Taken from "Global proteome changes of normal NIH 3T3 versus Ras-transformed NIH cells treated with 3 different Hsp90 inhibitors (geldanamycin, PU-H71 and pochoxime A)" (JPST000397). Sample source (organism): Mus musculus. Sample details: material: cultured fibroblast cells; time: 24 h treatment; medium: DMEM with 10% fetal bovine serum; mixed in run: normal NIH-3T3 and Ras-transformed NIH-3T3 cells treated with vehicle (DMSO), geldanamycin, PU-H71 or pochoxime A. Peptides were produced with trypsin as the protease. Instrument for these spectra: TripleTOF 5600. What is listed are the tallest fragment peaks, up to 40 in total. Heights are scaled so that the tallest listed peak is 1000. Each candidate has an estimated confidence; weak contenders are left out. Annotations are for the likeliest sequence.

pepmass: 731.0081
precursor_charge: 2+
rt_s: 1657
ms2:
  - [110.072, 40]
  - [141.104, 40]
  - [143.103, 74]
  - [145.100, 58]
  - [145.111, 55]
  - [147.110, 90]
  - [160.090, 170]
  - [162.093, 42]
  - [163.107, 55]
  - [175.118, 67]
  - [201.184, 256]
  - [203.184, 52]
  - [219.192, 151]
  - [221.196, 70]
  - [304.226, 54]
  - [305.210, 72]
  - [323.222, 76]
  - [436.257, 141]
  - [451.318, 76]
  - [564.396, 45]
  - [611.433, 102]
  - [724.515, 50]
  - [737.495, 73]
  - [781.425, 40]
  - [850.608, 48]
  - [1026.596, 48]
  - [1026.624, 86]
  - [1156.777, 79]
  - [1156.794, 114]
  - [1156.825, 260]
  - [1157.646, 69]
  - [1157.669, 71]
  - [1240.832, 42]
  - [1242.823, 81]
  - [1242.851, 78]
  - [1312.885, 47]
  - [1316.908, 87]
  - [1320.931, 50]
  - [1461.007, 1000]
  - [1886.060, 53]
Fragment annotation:
1461.007	precursor
1156.794	b5-NH3
611.433	y5
175.118	y1
724.515	y6
850.608	b2
Suggested sequence: (itraq8)-K(itraq8)IPIIIR - 90%
Molecular formula: C55[13C]14H125N17[15N]2O14
Intensity explained: 33%
Bond coverage: 3 of 6
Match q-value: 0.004
Taxon: Mus musculus